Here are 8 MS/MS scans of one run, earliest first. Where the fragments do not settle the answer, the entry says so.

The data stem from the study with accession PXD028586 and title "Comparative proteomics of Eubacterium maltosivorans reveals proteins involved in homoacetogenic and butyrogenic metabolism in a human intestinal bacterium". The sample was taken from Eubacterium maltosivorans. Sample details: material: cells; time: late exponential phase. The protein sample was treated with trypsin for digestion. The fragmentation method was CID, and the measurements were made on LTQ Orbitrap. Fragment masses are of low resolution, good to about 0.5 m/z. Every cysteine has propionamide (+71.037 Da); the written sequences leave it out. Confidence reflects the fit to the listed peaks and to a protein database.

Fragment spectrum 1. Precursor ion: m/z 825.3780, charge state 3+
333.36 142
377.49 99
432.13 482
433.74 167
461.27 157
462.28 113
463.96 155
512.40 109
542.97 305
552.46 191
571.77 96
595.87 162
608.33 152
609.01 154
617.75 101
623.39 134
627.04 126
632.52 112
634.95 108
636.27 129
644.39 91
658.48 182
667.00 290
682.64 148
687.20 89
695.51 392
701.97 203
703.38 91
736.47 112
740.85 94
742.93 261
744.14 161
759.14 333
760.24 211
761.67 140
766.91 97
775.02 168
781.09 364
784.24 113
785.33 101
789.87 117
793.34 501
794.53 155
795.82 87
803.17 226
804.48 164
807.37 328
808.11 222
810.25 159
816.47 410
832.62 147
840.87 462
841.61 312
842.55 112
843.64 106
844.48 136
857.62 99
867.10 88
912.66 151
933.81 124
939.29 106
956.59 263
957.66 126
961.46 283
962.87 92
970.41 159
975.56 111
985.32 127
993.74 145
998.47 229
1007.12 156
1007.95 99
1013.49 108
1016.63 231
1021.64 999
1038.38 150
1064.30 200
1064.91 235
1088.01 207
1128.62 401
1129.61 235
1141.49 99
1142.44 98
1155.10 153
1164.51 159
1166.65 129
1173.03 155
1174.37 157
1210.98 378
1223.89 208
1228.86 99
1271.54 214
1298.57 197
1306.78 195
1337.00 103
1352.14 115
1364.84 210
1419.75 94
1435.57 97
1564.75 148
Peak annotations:
y5: 461.27
y6 +F: 608.33
y7 +Q: 736.47
y8 +G: 793.34
y9 +Y: 956.59
y10(2+) +Q: 542.97
y11 +G: 1141.49
y17(2+): 844.48
y20(2+) +PKE: 1021.64
y23(2+) +GMD: 1173.03
b4: 432.13
b10(2+): 552.46
b11 +A: 1174.37
b12(2+) +A: 623.39
b13(2+) +S: 667.00
b14(2+) +G: 695.51
b15(2+) +Q: 759.14
b16(2+) +Y: 840.87
b19(2+) +GQF: 1007.12
b22(2+) +DGA: 1128.62
b9-H2O: 970.41
y8 isotope: 794.53
y9 isotope: 957.66
Top hit: KGMDPKEAMDAASGQYGQFDGAAK picked at isotope +1 (very strong, 99%)
Elemental formula: C104H161N29O37S2 | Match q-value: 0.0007

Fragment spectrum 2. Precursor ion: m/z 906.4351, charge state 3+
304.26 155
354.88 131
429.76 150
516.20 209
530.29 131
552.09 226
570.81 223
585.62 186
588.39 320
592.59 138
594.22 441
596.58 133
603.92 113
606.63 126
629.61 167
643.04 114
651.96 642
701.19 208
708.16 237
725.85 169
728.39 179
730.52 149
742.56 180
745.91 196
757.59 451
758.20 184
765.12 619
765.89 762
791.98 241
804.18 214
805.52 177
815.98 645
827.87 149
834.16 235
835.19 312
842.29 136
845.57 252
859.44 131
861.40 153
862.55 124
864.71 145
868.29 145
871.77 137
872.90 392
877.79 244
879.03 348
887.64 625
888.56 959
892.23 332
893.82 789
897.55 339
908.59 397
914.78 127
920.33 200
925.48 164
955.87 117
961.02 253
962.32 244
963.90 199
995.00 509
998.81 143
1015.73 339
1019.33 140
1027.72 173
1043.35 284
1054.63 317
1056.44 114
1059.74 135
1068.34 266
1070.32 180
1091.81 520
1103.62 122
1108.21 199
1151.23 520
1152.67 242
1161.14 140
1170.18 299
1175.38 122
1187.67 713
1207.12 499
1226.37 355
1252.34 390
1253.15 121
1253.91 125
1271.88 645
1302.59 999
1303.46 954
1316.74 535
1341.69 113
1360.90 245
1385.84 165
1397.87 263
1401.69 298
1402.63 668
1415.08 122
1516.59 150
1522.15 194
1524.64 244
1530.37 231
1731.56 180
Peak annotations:
y2 +ER: 304.26
y6: 804.18
y7 +G: 861.40
y8 +T: 962.32
y10 +PQ: 1187.67
y11 +D: 1302.59
y11(2+): 651.96
y12 +V: 1401.69
y12(2+): 701.19
y13(2+) +L: 758.20
y21(2+): 1151.23
b10: 1103.62
b13(2+) +VLV: 708.16
b16(2+) +DPQ: 877.79
b22(2+): 1207.12
y23(2+) or b23(2+): 1271.88
y11 isotope: 1303.46
Top hit: CKIVGGCANN(deam)VLVDPQTGEELEER picked at isotope +1 (weak, 50%); else CKIVGGCAN(deam)NVLVDPQTGEELEER picked at isotope +1 (weak, 40%)

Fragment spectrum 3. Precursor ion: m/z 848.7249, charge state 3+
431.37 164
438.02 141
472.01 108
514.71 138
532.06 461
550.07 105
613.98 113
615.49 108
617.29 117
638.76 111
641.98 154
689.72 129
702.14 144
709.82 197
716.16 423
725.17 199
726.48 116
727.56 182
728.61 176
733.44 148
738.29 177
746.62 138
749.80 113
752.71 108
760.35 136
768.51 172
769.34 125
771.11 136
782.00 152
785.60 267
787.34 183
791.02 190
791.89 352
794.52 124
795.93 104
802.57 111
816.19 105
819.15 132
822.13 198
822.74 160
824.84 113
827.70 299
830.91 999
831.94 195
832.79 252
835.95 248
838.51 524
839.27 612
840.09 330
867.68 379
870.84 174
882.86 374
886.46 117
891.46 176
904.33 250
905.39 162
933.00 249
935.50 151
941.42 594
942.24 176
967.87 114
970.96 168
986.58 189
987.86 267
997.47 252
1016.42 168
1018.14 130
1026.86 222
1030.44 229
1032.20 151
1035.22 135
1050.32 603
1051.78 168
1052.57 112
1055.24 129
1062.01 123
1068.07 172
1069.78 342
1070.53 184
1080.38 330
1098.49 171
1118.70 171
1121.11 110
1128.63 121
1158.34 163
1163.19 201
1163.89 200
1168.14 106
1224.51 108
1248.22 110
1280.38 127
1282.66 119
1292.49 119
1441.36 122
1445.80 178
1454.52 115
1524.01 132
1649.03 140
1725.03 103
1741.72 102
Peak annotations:
y8: 935.50
y9 +Y: 1098.49
y15(2+): 941.42
y17(2+) +EK: 1069.78
y19(2+) +AD: 1163.19
b11: 1282.66
b11(2+): 641.98
b12 +Y: 1445.80
Top hit: AFADEKTEFENYYDYGEPVKK picked at isotope +1 (weak, 45%)

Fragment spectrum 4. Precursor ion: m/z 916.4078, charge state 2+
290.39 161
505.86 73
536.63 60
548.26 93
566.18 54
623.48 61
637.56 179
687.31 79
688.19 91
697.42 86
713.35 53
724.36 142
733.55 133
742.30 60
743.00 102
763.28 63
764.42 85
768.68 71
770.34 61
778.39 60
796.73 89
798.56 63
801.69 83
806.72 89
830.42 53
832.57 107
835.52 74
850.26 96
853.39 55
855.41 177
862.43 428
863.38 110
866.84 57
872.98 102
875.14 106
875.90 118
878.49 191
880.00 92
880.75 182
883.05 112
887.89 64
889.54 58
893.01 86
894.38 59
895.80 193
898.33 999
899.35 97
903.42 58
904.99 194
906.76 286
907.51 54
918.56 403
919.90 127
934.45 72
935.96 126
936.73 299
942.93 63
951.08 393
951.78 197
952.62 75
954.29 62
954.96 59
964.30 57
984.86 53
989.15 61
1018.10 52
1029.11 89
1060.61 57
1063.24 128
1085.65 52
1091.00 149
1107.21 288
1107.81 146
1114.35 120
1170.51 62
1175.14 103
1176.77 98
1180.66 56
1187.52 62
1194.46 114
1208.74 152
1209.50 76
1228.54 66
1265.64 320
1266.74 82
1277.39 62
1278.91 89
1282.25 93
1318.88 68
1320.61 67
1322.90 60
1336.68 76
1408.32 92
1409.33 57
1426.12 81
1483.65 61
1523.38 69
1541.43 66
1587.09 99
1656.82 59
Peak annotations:
y2 +DR: 290.39
y5 +TMD: 637.56
y8 +SNL: 951.78
y10 +GV: 1107.81
y11 +T: 1208.74
y12 +G: 1265.64
y13 +A: 1336.68
b6: 623.48
b7 +T: 724.36
b9 +GV: 880.75
b16: 1656.82
y13-H2O: 1318.88
b5-H2O: 548.26
b9-H2O: 862.43
b12-H2O: 1176.77
b13-NH3: 1278.91
y6-NH3 or y14-H2O(2+): 733.55
b9-H2O isotope: 863.38
y8 isotope: 952.62
y12 isotope: 1266.74
Top hit: SMEFAGTGVSNLTMDDR picked at isotope +1 (very strong, 99%)
Elemental formula: C74H119N21O29S2 | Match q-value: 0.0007

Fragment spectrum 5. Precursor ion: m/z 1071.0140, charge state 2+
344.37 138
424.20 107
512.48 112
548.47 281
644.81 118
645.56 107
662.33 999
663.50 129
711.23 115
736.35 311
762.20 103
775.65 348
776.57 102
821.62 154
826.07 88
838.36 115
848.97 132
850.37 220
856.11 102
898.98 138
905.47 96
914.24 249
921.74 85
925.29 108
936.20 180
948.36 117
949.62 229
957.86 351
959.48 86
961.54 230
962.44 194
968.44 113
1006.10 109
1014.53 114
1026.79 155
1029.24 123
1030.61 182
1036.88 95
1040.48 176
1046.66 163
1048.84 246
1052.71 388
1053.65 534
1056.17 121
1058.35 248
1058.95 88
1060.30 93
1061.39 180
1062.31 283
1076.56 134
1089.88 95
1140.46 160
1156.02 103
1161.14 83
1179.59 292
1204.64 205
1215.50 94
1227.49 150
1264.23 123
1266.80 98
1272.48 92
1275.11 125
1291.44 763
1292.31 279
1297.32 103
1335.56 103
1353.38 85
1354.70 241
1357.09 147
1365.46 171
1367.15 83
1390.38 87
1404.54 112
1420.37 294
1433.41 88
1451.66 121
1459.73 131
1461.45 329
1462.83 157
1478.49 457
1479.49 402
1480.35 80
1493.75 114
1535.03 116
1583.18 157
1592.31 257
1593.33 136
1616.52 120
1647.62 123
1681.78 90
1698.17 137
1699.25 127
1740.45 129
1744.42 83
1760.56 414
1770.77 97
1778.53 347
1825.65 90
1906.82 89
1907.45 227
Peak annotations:
y6: 662.33
y7 +I: 775.65
y8 +W: 961.54
y9 +D: 1076.56
y10 +Q: 1204.64
y11 +S: 1291.44
y17(2+): 957.86
b9: 936.20
b11 +QD: 1179.59
b12 +W: 1365.46
b13 +I: 1478.49
b16 +NSV: 1778.53
b17 +Q: 1906.82
b5-H2O: 424.20
p-H2O(2+): 1061.39
y6 isotope: 663.50
y7 isotope: 776.57
y11 isotope: 1292.31
b13 isotope: 1479.49
Top hit: LLSGADYESQDWINSVQSK picked at isotope +1 (very strong, 99%)
Elemental formula: C93H142N24O34 | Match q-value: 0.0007

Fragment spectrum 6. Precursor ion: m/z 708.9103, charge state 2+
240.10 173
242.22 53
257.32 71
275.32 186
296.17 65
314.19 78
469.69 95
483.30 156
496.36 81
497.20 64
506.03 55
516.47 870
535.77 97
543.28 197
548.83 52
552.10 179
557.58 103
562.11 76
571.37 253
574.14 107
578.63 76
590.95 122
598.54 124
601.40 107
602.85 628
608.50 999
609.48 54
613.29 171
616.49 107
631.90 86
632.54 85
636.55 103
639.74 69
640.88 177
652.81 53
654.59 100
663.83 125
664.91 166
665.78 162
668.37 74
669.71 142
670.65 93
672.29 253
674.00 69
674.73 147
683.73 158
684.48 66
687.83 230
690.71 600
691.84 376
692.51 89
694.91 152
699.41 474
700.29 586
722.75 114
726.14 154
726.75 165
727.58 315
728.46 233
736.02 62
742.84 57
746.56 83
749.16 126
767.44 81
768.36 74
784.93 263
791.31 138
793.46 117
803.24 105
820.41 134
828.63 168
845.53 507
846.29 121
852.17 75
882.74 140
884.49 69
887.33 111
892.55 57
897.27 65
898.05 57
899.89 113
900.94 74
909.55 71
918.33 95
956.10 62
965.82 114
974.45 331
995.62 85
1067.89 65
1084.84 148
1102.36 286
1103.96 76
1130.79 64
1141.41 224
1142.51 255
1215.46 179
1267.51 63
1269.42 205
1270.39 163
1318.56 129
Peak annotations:
y2 +QK: 275.32
y4 +KI: 516.47
y7 +TLD: 845.53
y8 +E: 974.45
y9 +Q: 1102.36
y10 +L: 1215.46
y10(2+): 608.50
y11(2+) +L: 664.91
b3 +SLL: 314.19
b5 +QE: 571.37
b6 +T: 672.29
b10: 1141.41
y5-H2O: 613.29
b3-H2O: 296.17
b7-H2O: 767.44
a5: 543.28
p-H2O(2+): 699.41
p-NH3(2+): 700.29
Top hit: SLLQETLDKIQK picked at isotope +1 (very strong, 99%)
Elemental formula: C62H110N16O21 | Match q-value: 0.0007

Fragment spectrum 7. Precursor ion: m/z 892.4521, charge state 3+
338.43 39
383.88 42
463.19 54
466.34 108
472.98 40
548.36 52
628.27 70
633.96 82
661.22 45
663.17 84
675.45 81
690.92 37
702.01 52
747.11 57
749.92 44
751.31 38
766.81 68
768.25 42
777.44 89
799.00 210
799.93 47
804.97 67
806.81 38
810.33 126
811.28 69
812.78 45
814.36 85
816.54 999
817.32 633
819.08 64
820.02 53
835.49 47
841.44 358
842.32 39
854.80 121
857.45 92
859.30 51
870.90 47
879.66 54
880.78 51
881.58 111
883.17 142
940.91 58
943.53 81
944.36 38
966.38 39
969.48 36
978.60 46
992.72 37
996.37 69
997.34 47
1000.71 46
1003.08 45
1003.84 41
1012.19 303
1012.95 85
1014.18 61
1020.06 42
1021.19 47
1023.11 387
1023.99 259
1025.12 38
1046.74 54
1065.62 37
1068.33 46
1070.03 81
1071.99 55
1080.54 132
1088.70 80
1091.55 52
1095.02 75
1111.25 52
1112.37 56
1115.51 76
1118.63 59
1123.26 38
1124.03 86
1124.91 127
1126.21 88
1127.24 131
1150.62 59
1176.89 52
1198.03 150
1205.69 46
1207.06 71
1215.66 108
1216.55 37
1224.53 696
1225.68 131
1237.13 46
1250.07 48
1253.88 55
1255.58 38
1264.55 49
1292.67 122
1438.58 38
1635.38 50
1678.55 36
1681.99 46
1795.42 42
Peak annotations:
y3 +KYR: 466.34
y7: 881.58
y8 +D: 996.37
y12(2+): 663.17
y18(2+): 1012.19
y20(2+) +LD: 1126.21
y22(2+) +PV: 1224.53
y22(3+): 816.54
b12(2+): 675.45
b23(2+): 1250.07
y8 isotope: 997.34
Top hit: LLPVLDNLDRAEAAADDDNADKYR picked at isotope +2 (moderate, 65%); else LLPVLDN(deam)LDRAEAAADDDNADKYR picked at isotope +1 (very weak, 25%); else LLPVLDNLDRAEAAADDDN(deam)ADKYR picked at isotope +1 (very weak, 10%)
The 1 Da shift has two readings: isotope or deamidation.

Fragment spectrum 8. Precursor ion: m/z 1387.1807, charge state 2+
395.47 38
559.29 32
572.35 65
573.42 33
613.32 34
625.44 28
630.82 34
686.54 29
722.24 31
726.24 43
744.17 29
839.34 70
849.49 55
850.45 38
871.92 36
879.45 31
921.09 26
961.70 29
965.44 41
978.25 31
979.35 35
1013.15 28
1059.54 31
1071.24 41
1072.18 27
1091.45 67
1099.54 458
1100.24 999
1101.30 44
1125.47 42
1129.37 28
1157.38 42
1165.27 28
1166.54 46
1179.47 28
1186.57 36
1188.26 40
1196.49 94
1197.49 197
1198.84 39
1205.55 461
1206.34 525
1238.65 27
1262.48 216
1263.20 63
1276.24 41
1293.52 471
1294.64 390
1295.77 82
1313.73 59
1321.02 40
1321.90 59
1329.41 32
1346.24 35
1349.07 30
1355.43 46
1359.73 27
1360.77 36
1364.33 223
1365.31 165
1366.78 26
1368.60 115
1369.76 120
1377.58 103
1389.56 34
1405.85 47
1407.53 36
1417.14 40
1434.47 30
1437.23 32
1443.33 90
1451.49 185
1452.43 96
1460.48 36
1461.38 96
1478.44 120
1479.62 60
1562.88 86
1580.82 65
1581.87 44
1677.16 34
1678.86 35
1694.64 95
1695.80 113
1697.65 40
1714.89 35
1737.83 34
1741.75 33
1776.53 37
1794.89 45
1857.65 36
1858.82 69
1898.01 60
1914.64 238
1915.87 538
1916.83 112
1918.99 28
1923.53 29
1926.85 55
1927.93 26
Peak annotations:
y5: 572.35
y7 +YN: 849.49
y8 +E: 978.25
y9 +F: 1125.47
y10 +A: 1196.49
y11 +P: 1293.52
y12 +A: 1364.33
y13 +S: 1451.49
y15 +N(deam)E: 1695.80
y16 +Y: 1858.82
y17 +G: 1915.87
y20(2+) +GLI: 1100.24
y22(2+) +PD: 1206.34
y23(2+) +L: 1262.48
b7: 744.17
b17: 1794.89
y10-NH3: 1179.47
b6-H2O: 613.32
b8-H2O: 839.34
b10-H2O: 1059.54
p-H2O(2+): 1377.58
y5 isotope: 573.42
y7 isotope: 850.45
y11 isotope: 1294.64
y12 isotope: 1365.31
y13 isotope: 1452.43
y17 isotope: 1916.83
Top hit: TFLPDGLIGYN(deam)ESAPAFEYNPEKAK picked at isotope +1 (strong, 85%)
Elemental formula: C128H186N28O41